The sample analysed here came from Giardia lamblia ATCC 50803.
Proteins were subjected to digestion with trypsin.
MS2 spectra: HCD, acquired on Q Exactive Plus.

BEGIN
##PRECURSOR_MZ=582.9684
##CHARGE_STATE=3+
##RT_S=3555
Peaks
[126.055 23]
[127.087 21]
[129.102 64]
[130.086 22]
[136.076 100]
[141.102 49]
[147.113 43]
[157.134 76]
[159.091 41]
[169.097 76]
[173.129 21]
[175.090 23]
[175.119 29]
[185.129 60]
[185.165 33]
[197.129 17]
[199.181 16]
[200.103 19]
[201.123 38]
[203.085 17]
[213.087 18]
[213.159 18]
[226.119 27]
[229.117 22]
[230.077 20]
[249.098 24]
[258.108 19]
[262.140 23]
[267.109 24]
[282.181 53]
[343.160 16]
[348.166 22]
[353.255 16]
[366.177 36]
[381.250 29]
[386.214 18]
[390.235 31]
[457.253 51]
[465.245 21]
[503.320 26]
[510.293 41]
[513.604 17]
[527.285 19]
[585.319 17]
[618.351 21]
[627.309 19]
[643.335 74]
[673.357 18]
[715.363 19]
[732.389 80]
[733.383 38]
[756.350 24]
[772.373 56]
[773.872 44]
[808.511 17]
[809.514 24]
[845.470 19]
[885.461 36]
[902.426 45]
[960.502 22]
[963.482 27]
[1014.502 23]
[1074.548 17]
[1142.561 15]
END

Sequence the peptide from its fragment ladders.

The precursor sits at m/z 582.9684 with charge 3+, so the neutral mass is 1745.883 Da.

y ladder as read from the C-terminus, with water plus a proton (19.018) as the base:
y1 147.113: +128.095 = K
y2 262.140: +115.027 = D
y3 390.235: +128.095 = K
y4 503.320: +113.085 = L/I
y5 618.351: +115.031 = D
y6 732.389: +114.038 = N
y7 845.470: +113.081 = L/I
y8 960.502: +115.032 = D
y9 1074.548: +114.046 = N
Beyond the last y ion, up to the whole peptide (MH+): 672.34 = an open gap

b series | from N-terminus | start H+ (1.007):
b2 169.097: +168.090 = tentatively A + P, order unknown
b3 282.181: +113.084 = L/I
b4 381.250: +99.069 = V
b5 510.293: +129.043 = E
b6 673.357: +163.064 = Y
b8 902.426: +229.069 = tentatively D + N, order unknown

So far the sequence reads [168.090 Da]LVEYNDLNDLKDK, with masses in place of the unread parts. I and L are not distinguished.

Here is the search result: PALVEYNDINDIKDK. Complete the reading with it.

- PA: calculated 168.090, observed 168.090
Calculated mass 1745.884 Da; observed 1745.883 Da.

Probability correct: 0.99
Labelled peaks:
mz,ion
129.102,y1-H2O
130.086,y1-NH3
136.076,Y immonium
141.102,a2
147.113,y1
169.097,b2
262.140,y2
282.181,b3
343.160,int. NDI
353.255,a4
381.250,b4
390.235,y3
503.320,y4
510.293,b5
618.351,y5
673.357,b6
715.363,y6-NH3
732.389,y6
845.470,y7
902.426,b8
960.502,y8
1074.548,y9